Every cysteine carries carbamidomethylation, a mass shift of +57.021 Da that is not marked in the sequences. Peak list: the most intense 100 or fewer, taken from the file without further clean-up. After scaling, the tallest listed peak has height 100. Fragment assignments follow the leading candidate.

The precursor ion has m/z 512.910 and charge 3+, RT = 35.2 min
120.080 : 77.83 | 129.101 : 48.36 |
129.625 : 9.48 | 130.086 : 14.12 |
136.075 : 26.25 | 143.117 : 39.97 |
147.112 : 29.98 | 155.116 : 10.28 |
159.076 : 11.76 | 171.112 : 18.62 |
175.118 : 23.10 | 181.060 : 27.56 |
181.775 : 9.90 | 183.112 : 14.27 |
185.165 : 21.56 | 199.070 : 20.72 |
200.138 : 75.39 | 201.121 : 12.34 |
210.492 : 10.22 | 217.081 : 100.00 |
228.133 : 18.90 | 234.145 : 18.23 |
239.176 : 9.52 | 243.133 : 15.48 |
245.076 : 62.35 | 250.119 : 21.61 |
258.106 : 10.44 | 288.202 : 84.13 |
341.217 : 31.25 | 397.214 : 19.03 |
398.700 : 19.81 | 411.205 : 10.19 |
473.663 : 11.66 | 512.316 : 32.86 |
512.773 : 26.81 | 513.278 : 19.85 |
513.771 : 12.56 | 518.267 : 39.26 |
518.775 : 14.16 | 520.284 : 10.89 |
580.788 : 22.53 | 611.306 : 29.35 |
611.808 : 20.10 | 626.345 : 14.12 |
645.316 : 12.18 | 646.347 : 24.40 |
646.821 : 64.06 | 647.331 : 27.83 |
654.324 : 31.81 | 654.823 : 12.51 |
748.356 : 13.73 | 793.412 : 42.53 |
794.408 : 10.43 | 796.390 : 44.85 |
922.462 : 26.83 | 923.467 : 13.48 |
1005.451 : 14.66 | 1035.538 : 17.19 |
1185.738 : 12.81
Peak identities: 217.081 [a2], 288.202 [y2], 120.080 [imm(F)], 646.821 [y11++], 245.076 [b2], 793.412 [y6], 518.267 [y8++], 611.306 [y10++], 922.462 [y7], 646.347 [y5], 175.118 [y1], 611.808 [y10++ 13C], 397.214 [y6++], 1035.538 [y8], 243.133 [EL internal], 923.467 [y7 13C], 258.106 [EAG internal]
Proposed sequence: DEAGELEFKDDLR
ID confidence: 0.99
Other possibilities: none found
Chemical formula: C65H101N17O26
Theoretical neutral mass: 1535.7104 Da
Intensity explained: 43%
Protein: Regulator of nonsense transcripts 1 (smg-2, O76512)
Position in protein: 556-568
Order taken from the database: D1-E2, G4-E5, K9-D11

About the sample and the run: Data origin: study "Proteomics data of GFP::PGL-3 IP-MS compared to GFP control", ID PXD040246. This sample is of Caenorhabditis elegans origin. Proteins were cut into peptides with trypsin. The spectra come from Orbitrap Exploris 480, and fragmentation was by HCD.